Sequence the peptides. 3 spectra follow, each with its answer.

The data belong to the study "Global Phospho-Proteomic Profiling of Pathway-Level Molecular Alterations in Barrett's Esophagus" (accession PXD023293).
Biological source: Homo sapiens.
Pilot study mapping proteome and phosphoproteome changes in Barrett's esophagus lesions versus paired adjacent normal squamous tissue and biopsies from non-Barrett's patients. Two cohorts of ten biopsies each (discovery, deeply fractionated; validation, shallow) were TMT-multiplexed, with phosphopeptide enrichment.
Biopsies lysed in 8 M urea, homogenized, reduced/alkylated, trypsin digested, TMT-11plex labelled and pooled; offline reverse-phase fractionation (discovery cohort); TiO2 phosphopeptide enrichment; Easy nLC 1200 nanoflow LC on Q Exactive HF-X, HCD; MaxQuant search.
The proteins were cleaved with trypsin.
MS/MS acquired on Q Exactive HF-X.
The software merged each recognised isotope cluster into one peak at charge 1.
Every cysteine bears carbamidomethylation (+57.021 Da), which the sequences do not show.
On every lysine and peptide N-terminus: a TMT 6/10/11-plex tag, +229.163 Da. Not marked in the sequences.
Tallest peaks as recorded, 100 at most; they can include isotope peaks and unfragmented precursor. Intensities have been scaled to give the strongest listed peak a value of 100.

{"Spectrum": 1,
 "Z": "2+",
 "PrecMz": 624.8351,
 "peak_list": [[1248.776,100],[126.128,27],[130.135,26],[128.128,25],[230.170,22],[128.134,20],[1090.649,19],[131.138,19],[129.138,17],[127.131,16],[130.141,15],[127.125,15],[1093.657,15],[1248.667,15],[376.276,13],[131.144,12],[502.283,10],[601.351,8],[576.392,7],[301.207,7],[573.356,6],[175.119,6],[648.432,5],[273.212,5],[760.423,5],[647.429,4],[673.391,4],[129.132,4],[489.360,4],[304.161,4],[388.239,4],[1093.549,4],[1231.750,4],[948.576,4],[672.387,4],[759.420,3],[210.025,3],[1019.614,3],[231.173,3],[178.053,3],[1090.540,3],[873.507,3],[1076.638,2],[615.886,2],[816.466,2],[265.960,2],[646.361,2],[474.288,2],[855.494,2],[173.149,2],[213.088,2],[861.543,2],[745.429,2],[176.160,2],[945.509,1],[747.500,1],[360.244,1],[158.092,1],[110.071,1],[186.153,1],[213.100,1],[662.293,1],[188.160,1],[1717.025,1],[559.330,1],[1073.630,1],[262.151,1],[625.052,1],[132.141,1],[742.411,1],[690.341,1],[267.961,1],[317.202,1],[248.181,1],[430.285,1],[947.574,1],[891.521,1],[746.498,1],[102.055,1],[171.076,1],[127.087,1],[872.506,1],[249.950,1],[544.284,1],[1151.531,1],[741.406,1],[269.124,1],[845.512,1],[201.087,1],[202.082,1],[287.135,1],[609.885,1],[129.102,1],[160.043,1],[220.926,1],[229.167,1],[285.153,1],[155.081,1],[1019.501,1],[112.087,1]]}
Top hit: SLQ(deam)SVAEER (90%)
Elemental formula: C49[13C]4H90N13[15N]O20; Mass error: -0.3 ppm; Organism: Homo sapiens; Precursor neutral mass: 1247.656 Da
Identified fragments:
immonium E: 102.055
immonium R-NH3: 112.087
tag reporter: 126.128
tag reporter: 127.125
tag reporter: 127.131
tag reporter: 128.128
tag reporter: 128.134
tag reporter: 129.132
tag reporter: 129.138
tag reporter: 130.135
tag reporter: 130.141
tag reporter: 131.138
tag reporter: 131.144
tag reporter M+1: 132.141
y1-NH3+: 158.092
y1+: 175.119
intact tag: 230.170
intact tag M+1: 231.173
y2-NH3+: 287.135
y2+: 304.161
b1+: 317.202
b2+: 430.285
b3+: 559.330
b4+: 646.361
y6+: 690.341
b5+: 745.429
b6+: 816.466
b7+: 945.509
precursor+: 1248.667

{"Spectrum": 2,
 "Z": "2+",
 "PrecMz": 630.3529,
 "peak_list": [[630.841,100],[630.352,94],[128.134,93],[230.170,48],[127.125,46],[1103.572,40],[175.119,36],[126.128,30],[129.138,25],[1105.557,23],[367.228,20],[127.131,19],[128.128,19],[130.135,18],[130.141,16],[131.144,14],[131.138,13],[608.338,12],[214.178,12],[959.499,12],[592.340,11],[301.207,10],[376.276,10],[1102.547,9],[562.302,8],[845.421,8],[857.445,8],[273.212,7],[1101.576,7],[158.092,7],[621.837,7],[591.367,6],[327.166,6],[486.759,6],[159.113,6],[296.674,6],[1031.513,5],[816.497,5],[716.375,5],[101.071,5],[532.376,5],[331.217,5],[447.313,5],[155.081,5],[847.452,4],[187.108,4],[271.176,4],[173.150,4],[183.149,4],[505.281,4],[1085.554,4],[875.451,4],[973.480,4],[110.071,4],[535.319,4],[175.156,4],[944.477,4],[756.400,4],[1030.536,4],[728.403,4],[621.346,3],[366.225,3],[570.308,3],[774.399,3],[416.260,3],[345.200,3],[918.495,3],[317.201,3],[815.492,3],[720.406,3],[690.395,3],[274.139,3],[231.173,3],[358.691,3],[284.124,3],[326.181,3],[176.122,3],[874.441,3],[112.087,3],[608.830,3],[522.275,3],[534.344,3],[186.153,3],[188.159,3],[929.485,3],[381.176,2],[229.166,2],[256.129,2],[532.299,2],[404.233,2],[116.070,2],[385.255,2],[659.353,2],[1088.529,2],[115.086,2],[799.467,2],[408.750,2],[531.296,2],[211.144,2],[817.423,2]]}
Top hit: TAEQGGTPIR selected as M+1 (90%)
Elemental formula: C50[13C]4H92N15[15N]O18; Organism: Homo sapiens; Precursor neutral mass: 1258.691 Da (M+1 peak)
Identified fragments:
immonium Q: 101.071
immonium R-NH3: 112.087
tag reporter: 126.128
tag reporter: 127.125
tag reporter: 127.131
tag reporter: 128.128
tag reporter: 128.134
tag reporter: 129.138
tag reporter: 130.135
tag reporter: 130.141
tag reporter: 131.138
tag reporter: 131.144
y1-NH3+: 158.092
y1+: 175.119
y1+ M+1: 176.122
intact tag: 230.170
intact tag M+1: 231.173
y2-NH3+: 271.176
b1+: 331.217
y3+: 385.255
b3+: 531.296
b3+ M+1: 532.299
b4+: 659.353
b5+: 716.375
y7+: 728.403
y8+: 857.445
b7+: 874.441
b7+ M+1: 875.451

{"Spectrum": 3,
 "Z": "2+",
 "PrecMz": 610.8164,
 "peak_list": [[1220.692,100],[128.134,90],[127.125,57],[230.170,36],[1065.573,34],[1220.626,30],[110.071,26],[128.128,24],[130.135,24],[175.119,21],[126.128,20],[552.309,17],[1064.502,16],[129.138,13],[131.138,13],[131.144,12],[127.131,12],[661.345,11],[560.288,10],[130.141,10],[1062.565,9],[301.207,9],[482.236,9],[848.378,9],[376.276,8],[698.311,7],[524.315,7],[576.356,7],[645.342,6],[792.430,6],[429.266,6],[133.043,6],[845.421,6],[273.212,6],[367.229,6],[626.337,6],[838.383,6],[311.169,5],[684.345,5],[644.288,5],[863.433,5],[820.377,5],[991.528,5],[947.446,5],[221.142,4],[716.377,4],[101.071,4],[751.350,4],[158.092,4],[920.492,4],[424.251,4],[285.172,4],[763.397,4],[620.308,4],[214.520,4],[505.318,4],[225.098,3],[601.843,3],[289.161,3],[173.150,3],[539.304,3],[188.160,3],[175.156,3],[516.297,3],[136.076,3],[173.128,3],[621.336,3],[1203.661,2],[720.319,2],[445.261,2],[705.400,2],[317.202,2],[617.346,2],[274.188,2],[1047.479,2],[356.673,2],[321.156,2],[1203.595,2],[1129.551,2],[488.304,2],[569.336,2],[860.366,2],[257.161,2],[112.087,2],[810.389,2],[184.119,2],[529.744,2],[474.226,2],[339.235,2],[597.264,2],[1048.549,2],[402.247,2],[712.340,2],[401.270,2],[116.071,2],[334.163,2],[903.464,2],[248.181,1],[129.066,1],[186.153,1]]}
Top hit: SQDCQVVR (85%)
Elemental formula: C46[13C]4H86N15[15N]O17S; Mass error: +0.0 ppm; Organism: Homo sapiens; Precursor neutral mass: 1219.618 Da
Identified fragments:
immonium Q: 101.071
immonium R-NH3: 112.087
tag reporter: 126.128
tag reporter: 127.125
tag reporter: 127.131
tag reporter: 128.128
tag reporter: 128.134
tag reporter: 129.138
tag reporter: 130.135
tag reporter: 130.141
tag reporter: 131.138
tag reporter: 131.144
immonium C(cam): 133.043
y1-NH3+: 158.092
y1+: 175.119
intact tag: 230.170
y2-NH3+: 257.161
y2+: 274.188
b1+: 317.202
b2+: 445.261
b3+: 560.288
y5+: 661.345
b4+: 720.319
a5+: 820.377
b5+: 848.378
b6+: 947.446
precursor+: 1220.626